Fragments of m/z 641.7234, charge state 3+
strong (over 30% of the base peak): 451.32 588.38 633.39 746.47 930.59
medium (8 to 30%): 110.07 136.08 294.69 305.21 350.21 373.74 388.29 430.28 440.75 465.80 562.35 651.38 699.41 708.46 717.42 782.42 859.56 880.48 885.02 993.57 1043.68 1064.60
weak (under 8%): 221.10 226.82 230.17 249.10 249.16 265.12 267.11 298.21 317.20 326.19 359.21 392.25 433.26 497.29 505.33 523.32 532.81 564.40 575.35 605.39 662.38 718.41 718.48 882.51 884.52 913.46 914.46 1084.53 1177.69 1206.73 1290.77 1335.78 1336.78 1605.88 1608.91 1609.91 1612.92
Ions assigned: 451.32 = y1 +K[TMTpro] | 588.38 = y2 +H | 294.69 = y2++ | 717.42 = y3 +E | 359.21 = y3++ | 880.48 = y4 +Y | 440.75 = y4++ | 993.57 = y5 +L | 497.29 = y5++ | 1064.60 = y6 +A | 532.81 = y6++ | 1177.69 = y7 +I | 1290.77 = y8 +L | 392.25 = b1 +[TMTpro]-S | 505.33 = b2 +L | 562.35 = b3 +G | 633.39 = b4 +A | 746.47 = b5 +L | 859.56 = b6 +I | 930.59 = b7 +A | 1043.68 = b8 +L | 1206.73 = b9 +Y | 1335.78 = b10 +E | 699.41 = y3-H2O | 350.21 = y3-H2O++ | 605.39 = a4 | 718.48 = a5 | 249.10 = int(EH-H2O) | 267.11 = int(EH) | 298.21 = int(ALI) | 110.07 = Imm-H | 136.08 = Imm-Y | 305.21 = whole tag | 1336.78 = b10 13C
Proposed peptide: [TMTpro]-SLGALIALYEHK[TMTpro] - confident
Modified residues: a TMTpro tag on the N-terminus and a TMTpro tag on K12
Elemental formula: C77[13C]14H149N17[15N]4O23
Theoretical neutral mass: 1922.1486 Da
Error: -0.1 ppm
Share of listed intensity explained: 74%
Precursor neutral mass: 1922.148 Da

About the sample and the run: Protease: trypsin. Run on Orbitrap Fusion Lumos.